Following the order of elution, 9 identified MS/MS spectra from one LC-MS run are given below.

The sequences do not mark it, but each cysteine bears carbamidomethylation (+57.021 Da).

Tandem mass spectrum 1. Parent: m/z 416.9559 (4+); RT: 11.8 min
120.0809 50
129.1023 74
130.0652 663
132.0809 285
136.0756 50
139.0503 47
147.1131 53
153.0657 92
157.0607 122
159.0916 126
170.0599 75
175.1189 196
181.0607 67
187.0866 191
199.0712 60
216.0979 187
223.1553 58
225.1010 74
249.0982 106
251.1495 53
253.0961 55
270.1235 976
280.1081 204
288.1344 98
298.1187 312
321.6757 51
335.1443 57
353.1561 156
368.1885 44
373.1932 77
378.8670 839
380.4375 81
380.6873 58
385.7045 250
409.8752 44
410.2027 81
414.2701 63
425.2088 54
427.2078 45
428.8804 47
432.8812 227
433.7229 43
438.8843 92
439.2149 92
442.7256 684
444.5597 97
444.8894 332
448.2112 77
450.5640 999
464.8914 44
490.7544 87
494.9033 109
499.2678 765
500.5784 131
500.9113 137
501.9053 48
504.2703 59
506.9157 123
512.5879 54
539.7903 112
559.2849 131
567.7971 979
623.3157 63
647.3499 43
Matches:
* EWSQHINGASHSRR, 0.99
Labelled peaks: 175.1189 -> y1 | 321.6757 -> y5²⁺ | 385.7045 -> y7²⁺ | 442.7256 -> y8²⁺ | 499.2678 -> y9²⁺ | 567.7971 -> y10²⁺ | 378.8670 -> y10³⁺ | 450.5640 -> y12³⁺ | 512.5879 -> y13³⁺ | 448.2112 -> b7²⁺ | 433.7229 -> y8-H2O²⁺ | 490.7544 -> y9-NH3²⁺ | 559.2849 -> y10-NH3²⁺ | 623.3157 -> y11-NH3²⁺ | 298.1187 -> b2-H2O | 288.1344 -> a2 | 216.0979 -> int(SQ) | 223.1553 -> int(HI-CO) | 251.1495 -> int(HI) | 335.1443 -> int(SQH-H2O) | 353.1561 -> int(SQH) | 159.0916 -> imm W

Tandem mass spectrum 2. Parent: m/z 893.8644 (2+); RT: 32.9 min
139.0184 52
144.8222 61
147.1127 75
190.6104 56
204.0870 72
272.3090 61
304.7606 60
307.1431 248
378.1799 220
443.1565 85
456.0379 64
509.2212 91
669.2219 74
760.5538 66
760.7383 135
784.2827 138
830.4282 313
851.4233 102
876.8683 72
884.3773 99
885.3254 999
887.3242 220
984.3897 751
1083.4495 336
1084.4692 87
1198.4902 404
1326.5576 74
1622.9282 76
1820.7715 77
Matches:
* GSSNNQDVVTCDMACK selected as M+1, 0.90
Labelled peaks: 147.1127 -> y1 | 307.1431 -> y2 | 378.1799 -> y3 | 509.2212 -> y4 | 784.2827 -> y6 | 885.3254 -> y7 | 984.3897 -> y8 | 1198.4902 -> y10 | 1326.5576 -> y11 | 443.1565 -> b5-NH3 | 884.3773 -> b9-NH3

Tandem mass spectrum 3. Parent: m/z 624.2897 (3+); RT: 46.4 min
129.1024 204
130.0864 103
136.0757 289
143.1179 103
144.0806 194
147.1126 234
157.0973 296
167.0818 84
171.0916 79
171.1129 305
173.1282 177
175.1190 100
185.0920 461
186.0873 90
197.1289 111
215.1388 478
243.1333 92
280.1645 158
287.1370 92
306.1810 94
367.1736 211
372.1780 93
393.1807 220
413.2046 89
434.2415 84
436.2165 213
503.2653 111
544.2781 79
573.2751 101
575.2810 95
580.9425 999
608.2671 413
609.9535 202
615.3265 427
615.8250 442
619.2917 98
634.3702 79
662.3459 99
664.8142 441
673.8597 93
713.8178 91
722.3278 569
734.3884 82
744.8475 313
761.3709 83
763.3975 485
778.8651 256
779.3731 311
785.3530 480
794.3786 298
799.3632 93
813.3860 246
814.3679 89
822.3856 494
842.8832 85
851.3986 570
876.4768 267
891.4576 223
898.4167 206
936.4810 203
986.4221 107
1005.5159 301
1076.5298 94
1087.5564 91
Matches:
* (carb)-SPSIDLTQSNPDHSSSR, 0.99
Labelled peaks: 175.1190 -> y1 | 436.2165 -> y4 | 573.2751 -> y5 | 287.1370 -> y5²⁺ | 785.3530 -> y7 | 393.1807 -> y7²⁺ | 986.4221 -> y9 | 608.2671 -> y11²⁺ | 664.8142 -> y12²⁺ | 722.3278 -> y13²⁺ | 778.8651 -> y14²⁺ | 822.3856 -> y15²⁺ | 580.9425 -> y16³⁺ | 713.8178 -> y13-NH3²⁺ | 813.3860 -> y15-H2O²⁺ | 413.2046 -> int(PSID) | 779.3731 -> y14²⁺+i

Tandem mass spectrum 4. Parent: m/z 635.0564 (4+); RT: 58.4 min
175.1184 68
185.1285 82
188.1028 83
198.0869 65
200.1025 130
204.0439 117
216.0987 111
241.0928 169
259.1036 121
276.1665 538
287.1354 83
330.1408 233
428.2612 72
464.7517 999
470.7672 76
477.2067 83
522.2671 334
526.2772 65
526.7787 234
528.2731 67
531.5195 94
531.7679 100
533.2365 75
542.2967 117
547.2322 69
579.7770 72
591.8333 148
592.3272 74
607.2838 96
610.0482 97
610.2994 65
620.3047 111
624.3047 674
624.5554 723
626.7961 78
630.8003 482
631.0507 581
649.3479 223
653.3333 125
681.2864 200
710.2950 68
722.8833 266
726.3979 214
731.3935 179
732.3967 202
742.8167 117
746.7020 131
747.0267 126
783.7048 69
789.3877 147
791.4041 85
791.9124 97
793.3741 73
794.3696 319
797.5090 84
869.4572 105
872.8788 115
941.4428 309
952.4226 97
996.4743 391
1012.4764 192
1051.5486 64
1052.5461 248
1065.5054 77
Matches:
* (carb)-GAQDRPQCHFDIEINREPVGR, 0.90
Labelled peaks: 175.1184 -> y1 | 428.2612 -> y4 | 470.7672 -> y8²⁺ | 591.8333 -> y10²⁺ | 649.3479 -> y11²⁺ | 722.8833 -> y12²⁺ | 791.4041 -> y13²⁺ | 746.7020 -> y18³⁺ | 789.3877 -> y19³⁺ | 610.0482 -> y20⁴⁺ | 547.2322 -> b9²⁺ | 533.2365 -> b13³⁺ | 1051.5486 -> y9-H2O | 1052.5461 -> y9-NH3 | 526.2772 -> y9-H2O²⁺ | 526.7787 -> y9-NH3²⁺ | 630.8003 -> parent-NH3⁴⁺ | 610.2994 -> y20⁴⁺+i | 631.0507 -> parent-NH3⁴⁺+i | 791.9124 -> y13²⁺+i

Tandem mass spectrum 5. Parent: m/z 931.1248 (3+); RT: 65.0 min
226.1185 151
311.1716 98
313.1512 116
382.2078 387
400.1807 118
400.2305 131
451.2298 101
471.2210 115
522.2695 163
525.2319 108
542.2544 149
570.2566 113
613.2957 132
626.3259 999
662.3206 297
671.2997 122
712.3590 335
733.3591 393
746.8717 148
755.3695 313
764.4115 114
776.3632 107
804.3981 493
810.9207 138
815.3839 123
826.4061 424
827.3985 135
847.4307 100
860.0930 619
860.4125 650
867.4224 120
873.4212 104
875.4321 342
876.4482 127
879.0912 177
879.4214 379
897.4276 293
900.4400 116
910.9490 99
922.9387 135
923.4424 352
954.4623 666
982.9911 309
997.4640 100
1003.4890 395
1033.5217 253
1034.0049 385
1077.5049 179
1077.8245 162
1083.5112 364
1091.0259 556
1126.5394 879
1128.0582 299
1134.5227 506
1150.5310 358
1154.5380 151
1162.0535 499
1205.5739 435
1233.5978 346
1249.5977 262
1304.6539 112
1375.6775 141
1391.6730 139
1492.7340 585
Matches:
* (carb)-LGPASAADTGSEAKPGALAEGAAEPEPQR, 0.99
Labelled peaks: 400.2305 -> y3 | 626.3259 -> y5 | 755.3695 -> y6 | 826.4061 -> y7 | 897.4276 -> y8 | 954.4623 -> y9 | 1083.5112 -> y10 | 542.2544 -> y10²⁺ | 1154.5380 -> y11 | 1492.7340 -> y15 | 746.8717 -> y15²⁺ | 810.9207 -> y16²⁺ | 910.9490 -> y18²⁺ | 982.9911 -> y20²⁺ | 1033.5217 -> y21²⁺ | 1091.0259 -> y22²⁺ | 1126.5394 -> y23²⁺ | 1162.0535 -> y24²⁺ | 1205.5739 -> y25²⁺ | 879.0912 -> y28³⁺ | 311.1716 -> b3 | 382.2078 -> b4 | 827.3985 -> b9 | 879.4214 -> y8-H2O | 1249.5977 -> y12-H2O | 451.2298 -> b5-H2O | 522.2695 -> b6-H2O | 226.1185 -> int(PQ) | 313.1512 -> int(GPAS)

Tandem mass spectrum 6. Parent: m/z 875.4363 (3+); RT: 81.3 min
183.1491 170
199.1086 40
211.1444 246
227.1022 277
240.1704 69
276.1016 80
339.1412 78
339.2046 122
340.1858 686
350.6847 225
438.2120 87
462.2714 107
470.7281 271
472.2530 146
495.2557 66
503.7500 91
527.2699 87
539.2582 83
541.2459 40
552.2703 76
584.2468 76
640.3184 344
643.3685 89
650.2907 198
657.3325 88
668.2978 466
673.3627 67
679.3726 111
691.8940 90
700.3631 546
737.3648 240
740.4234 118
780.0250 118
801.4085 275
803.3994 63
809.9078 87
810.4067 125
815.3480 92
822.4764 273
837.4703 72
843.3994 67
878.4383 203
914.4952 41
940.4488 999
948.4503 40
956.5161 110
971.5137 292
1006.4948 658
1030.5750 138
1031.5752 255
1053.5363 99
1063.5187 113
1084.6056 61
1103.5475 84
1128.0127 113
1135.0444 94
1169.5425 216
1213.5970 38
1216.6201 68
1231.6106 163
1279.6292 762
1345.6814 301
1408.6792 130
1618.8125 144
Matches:
* (carb)-GHTVTEPIQPLEPELPGEGQPEAR, 0.99
Labelled peaks: 472.2530 -> y4 | 657.3325 -> y6 | 843.3994 -> y8 | 940.4488 -> y9 | 470.7281 -> y9²⁺ | 1053.5363 -> y10 | 527.2699 -> y10²⁺ | 1279.6292 -> y12 | 640.3184 -> y12²⁺ | 1408.6792 -> y13 | 1618.8125 -> y15 | 809.9078 -> y15²⁺ | 339.1412 -> b3 | 438.2120 -> b4 | 539.2582 -> b5 | 668.2978 -> b6 | 878.4383 -> b8 | 1006.4948 -> b9 | 503.7500 -> b9²⁺ | 1103.5475 -> b10 | 1345.6814 -> b12 | 650.2907 -> b6-H2O | 183.1491 -> int(PI-CO) | 199.1086 -> int(EP-CO) | 211.1444 -> int(PI) | 227.1022 -> int(EP) | 339.2046 -> int(PIQ) | 340.1858 -> int(EPI) | 810.4067 -> y15²⁺+i

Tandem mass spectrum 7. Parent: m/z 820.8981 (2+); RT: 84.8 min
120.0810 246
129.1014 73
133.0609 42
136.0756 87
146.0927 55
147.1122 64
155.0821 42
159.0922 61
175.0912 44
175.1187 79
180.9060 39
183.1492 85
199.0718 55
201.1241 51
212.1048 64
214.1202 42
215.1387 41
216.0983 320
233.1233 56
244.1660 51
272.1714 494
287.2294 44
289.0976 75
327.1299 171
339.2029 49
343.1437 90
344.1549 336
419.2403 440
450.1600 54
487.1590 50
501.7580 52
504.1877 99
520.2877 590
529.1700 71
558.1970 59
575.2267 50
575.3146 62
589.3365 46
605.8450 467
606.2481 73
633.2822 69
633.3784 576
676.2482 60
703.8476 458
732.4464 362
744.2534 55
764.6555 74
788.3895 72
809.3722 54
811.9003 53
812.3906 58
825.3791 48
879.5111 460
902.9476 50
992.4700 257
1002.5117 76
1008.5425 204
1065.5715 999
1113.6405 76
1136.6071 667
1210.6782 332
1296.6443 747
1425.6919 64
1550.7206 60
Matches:
* TNQCAGEFVITFPR selected as M+1, 0.90
Labelled peaks: 175.1187 -> y1 | 272.1714 -> y2 | 419.2403 -> y3 | 520.2877 -> y4 | 633.3784 -> y5 | 732.4464 -> y6 | 879.5111 -> y7 | 1008.5425 -> y8 | 1065.5715 -> y9 | 1136.6071 -> y10 | 1296.6443 -> y11 | 216.0983 -> b2 | 344.1549 -> b3 | 504.1877 -> b4 | 575.2267 -> b5 | 703.8476 -> y12-H2O²⁺ | 199.0718 -> b2-NH3 | 327.1299 -> b3-NH3 | 487.1590 -> b4-NH3 | 558.1970 -> b5-NH3 | 744.2534 -> b7-NH3 | 215.1387 -> int(IT) | 289.0976 -> int(QC) | 120.0810 -> imm F

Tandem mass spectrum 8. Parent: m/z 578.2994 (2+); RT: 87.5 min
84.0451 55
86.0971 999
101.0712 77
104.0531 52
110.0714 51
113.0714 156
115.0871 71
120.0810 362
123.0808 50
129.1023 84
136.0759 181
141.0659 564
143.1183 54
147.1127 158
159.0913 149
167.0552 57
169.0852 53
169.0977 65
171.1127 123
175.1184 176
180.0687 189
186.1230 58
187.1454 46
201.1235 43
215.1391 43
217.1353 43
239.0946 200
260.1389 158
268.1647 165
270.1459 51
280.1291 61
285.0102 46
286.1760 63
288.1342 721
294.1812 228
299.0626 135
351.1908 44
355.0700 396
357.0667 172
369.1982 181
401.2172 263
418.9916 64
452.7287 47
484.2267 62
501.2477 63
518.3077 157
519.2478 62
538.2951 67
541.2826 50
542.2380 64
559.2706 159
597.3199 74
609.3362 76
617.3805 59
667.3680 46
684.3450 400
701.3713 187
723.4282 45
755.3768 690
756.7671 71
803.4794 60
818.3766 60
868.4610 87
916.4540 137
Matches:
* (carb)-PFLASLDGHR, 0.99
Labelled peaks: 175.1184 -> y1 | 369.1982 -> y3 | 484.2267 -> y4 | 684.3450 -> y6 | 755.3768 -> y7 | 868.4610 -> y8 | 141.0659 -> b1 | 288.1342 -> b2 | 401.2172 -> b3 | 351.1908 -> y3-H2O | 541.2826 -> b5-H2O | 113.0714 -> a1 | 260.1389 -> a2 | 201.1235 -> int(SL) | 86.0971 -> imm L/I | 110.0714 -> imm H | 120.0810 -> imm F

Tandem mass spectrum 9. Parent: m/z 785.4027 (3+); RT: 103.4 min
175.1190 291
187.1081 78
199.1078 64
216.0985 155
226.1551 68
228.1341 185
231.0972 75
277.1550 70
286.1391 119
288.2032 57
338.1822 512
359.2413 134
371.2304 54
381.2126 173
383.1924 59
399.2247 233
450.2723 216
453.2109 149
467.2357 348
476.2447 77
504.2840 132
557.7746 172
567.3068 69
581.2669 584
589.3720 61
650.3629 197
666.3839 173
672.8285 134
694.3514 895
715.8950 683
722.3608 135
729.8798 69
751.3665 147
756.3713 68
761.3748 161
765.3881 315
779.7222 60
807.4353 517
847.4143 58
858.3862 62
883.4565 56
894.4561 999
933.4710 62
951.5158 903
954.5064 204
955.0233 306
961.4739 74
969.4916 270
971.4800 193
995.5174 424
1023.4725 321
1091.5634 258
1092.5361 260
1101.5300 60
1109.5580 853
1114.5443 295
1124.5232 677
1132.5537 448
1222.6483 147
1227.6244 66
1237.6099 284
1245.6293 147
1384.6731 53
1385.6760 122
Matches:
* TPSLPAVDTSYINTSLIQDYR, 0.99
Labelled peaks: 175.1190 -> y1 | 338.1822 -> y2 | 453.2109 -> y3 | 581.2669 -> y4 | 694.3514 -> y5 | 807.4353 -> y6 | 995.5174 -> y8 | 1109.5580 -> y9 | 1222.6483 -> y10 | 199.1078 -> b2 | 286.1391 -> b3 | 399.2247 -> b4 | 567.3068 -> b6 | 666.3839 -> b7 | 969.4916 -> b10 | 1132.5537 -> b11 | 1245.6293 -> b12 | 1092.5361 -> y9-NH3 | 381.2126 -> b4-H2O | 1114.5443 -> b11-H2O | 1227.6244 -> b12-H2O | 371.2304 -> a4 | 779.7222 -> parent-NH3³⁺ | 216.0985 -> int(NT) | 228.1341 -> int(IN) | 277.1550 -> int(YI) | 383.1924 -> int(PAVD)

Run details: Species: Homo sapiens. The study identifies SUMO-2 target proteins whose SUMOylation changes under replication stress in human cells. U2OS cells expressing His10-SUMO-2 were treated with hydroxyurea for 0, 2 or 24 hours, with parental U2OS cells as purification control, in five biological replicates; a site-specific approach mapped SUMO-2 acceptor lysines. Digestion was done with trypsin. Fragmentation technique: HCD.